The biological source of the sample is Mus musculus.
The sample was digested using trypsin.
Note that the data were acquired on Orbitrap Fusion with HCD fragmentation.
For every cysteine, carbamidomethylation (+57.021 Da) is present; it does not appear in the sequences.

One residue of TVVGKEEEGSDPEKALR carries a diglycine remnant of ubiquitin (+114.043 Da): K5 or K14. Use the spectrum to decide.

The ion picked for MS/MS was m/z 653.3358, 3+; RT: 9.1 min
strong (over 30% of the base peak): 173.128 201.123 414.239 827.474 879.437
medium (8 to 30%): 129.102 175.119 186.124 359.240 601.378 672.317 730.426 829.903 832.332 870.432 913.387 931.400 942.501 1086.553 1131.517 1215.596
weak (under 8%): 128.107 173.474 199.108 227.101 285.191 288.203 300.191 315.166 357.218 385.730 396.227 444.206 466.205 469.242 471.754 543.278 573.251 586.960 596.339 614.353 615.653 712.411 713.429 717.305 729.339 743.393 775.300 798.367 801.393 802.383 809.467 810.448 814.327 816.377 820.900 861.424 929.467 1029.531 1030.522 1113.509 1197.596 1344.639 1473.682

y(6)++ at 414.239, y(4) at 601.378 and y(6) at 827.474: consistent with K14, not with K5. The site is K14, and the peptide is written TVVGKEEEGSDPEK(+114.04)ALR.

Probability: 0.90
Peaks accounted for: 173.128 a(2), 175.119 y(1), 186.124 int. GK, 199.108 int. PE-CO, 201.123 b(2), 227.101 int. PE, 285.191 int. VGK, 288.203 y(2), 300.191 b(3), 315.166 int. GKE, 359.240 y(3), 414.239 y(6)++, 444.206 int. GKEE, 469.242 int. PEK(+114.04), 471.754 y(7)++, 596.339 b(6)-H2O, 601.378 y(4), 614.353 b(6), 712.411 y(5)-H2O, 730.426 y(5), 743.393 b(7), 801.393 y(13)++, 809.467 y(6)-H2O, 810.448 y(6)-NH3, 820.900 y(14)-H2O++, 827.474 y(6), 829.903 y(14)++, 870.432 y(15)-H2O++, 879.437 y(15)++, 942.501 y(7), 1029.531 y(8), 1086.553 y(9), 1113.509 b(11)-H2O, 1131.517 b(11), 1197.596 y(10)-H2O, 1215.596 y(10), 1344.639 y(11), 1473.682 y(12)